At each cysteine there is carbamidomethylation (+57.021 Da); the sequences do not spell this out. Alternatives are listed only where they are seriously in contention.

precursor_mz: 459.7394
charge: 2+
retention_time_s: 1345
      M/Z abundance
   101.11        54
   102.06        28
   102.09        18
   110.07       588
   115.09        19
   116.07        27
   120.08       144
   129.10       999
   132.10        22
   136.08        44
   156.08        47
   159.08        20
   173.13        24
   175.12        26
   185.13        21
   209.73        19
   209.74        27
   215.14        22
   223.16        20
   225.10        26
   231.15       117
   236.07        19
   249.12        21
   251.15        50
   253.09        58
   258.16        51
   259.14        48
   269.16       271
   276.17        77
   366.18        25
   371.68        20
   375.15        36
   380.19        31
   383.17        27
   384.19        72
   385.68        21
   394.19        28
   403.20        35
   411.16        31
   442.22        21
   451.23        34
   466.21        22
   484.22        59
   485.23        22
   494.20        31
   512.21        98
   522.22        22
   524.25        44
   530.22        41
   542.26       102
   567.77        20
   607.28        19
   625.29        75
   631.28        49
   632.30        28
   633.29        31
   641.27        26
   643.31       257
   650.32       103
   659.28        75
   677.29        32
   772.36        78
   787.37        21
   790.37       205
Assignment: KFTGTDHL, probability 0.99
Mods: none
Calculated monoisotopic mass: 917.4607 Da
Precursor mass error: +3.9 ppm
Matched intensity: 56%
Cleavages seen: 7 of 7
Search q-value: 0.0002
Precursor neutral mass: 917.464 Da
Residues the ladder does not order: none
Peak labels: {"110.07": "immonium H", "269.16": "y2+", "643.31": "y6+", "790.37": "y7+", "120.08": "immonium F", "650.32": "b6+", "542.26": "y5+", "772.36": "y7-H2O+", "276.17": "b2+", "625.29": "y6-H2O+", "384.19": "y3+", "253.09": "DH internal", "101.11": "a1+", "258.16": "b2-H2O+", "251.15": "y2-H2O+", "259.14": "b2-NH3+", "524.25": "y5-H2O+", "375.15": "TGTD internal", "451.23": "prec-NH3++", "411.16": "GTDH internal", "633.29": "b6-NH3+", "632.30": "b6-H2O+", "394.19": "b7++", "225.10": "DH-CO internal", "366.18": "y3-H2O+", "485.23": "y4+", "132.10": "y1+", "249.12": "FT internal", "385.68": "b7-NH3++", "787.37": "b7+", "159.08": "TG internal"}

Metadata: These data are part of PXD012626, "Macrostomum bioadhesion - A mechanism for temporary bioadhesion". Source species: Macrostomum lignano. Recorded for this sample: strain: DV1; material: tail tissue; extract: deglycosylated. The digest was prepared with Lys-N. Instrument = Q Exactive; fragmentation = HCD.